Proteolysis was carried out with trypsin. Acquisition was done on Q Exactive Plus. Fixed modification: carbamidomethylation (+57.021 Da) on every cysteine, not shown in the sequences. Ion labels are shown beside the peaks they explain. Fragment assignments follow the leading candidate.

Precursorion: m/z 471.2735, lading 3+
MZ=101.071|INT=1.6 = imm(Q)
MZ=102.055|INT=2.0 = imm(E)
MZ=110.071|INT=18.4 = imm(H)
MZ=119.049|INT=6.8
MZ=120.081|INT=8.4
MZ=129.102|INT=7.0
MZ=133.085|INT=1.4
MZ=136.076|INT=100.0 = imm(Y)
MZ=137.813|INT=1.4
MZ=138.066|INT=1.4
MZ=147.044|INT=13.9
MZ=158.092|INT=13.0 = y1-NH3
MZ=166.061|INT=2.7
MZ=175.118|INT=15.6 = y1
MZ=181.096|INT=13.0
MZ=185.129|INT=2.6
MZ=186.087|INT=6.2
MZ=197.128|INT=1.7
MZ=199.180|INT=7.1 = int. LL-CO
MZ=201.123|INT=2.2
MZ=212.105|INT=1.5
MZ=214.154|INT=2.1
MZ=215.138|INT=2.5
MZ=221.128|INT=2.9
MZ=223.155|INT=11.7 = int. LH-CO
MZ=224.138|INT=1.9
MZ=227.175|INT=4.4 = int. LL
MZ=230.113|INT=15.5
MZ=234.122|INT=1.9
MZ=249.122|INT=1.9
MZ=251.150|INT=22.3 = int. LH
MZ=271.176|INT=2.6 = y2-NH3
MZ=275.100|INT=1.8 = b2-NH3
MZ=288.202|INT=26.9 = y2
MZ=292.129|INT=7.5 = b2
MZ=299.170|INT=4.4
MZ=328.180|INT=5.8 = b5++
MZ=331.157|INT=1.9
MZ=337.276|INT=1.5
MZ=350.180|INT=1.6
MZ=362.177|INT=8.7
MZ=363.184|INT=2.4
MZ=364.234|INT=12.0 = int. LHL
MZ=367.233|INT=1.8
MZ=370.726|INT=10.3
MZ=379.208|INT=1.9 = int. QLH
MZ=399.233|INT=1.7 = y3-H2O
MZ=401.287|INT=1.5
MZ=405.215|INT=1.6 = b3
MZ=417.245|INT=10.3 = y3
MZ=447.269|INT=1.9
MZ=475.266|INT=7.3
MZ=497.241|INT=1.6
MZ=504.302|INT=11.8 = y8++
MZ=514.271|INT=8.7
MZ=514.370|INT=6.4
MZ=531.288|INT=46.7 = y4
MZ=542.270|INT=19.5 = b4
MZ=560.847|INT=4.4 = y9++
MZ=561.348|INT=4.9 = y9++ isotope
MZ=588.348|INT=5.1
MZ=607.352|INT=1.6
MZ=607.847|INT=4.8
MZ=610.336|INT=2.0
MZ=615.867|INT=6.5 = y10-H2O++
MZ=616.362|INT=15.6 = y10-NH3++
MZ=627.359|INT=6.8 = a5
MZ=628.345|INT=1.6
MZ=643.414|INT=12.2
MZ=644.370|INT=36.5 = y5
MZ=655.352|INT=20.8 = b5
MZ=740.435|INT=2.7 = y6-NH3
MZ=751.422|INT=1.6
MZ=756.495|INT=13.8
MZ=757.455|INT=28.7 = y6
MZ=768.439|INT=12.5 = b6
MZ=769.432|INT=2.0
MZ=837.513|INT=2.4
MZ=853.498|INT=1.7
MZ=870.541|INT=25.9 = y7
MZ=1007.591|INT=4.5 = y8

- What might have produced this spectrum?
  1) YQLHLLLNELR [near certain]

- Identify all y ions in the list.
  y1, y2, y3, y4, y5, y6, y7, y8 and y9.

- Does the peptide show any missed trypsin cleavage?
  None.

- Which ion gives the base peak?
  That's imm(Y) at m/z 136.076, in other words the immonium ion of tyrosine.